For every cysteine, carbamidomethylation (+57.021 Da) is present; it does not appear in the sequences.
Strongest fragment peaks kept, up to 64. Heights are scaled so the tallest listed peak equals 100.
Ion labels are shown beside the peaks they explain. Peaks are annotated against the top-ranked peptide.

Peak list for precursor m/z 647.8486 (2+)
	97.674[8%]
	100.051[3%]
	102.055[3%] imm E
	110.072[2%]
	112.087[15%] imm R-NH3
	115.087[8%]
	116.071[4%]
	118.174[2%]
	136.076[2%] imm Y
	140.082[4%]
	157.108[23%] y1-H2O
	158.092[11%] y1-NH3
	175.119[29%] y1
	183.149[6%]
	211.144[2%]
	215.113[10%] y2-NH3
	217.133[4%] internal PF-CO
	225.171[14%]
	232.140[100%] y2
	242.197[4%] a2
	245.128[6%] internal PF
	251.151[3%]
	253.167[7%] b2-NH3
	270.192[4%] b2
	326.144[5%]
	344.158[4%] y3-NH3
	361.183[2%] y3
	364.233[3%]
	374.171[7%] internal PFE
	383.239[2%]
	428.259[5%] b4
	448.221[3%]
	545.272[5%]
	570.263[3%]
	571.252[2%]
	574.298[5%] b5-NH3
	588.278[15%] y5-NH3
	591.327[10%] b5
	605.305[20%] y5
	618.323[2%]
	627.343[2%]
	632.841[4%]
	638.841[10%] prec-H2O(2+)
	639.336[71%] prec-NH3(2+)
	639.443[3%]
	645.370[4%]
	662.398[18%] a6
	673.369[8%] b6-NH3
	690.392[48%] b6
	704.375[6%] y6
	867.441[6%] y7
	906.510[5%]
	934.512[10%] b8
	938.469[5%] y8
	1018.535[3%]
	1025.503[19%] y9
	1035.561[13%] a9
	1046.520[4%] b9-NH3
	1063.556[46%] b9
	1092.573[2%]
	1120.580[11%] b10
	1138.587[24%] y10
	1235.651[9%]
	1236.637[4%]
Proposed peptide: RLSAYVPFEGR
Confidence in the match: near certain
Other contenders: none found
Monoisotopic mass: 1293.6830 Da | Error: -0.2 ppm | Share of listed intensity explained: 83% | Protein match: Mitochondrial RNA binding complex 1 subunit (LtaPh_3327400, A0A640KWS6) | Protein positions: 810-820 | Species: Leishmania tarentolae | Stretches of unproven order: P7-F8

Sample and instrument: The study's record names Leishmania tarentolae and Trypanosoma cruzi cruzi. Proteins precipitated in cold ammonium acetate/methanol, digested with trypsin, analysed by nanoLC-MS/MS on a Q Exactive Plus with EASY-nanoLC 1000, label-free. Proteolysis was carried out with trypsin. MS2 fragmentation method: HCD.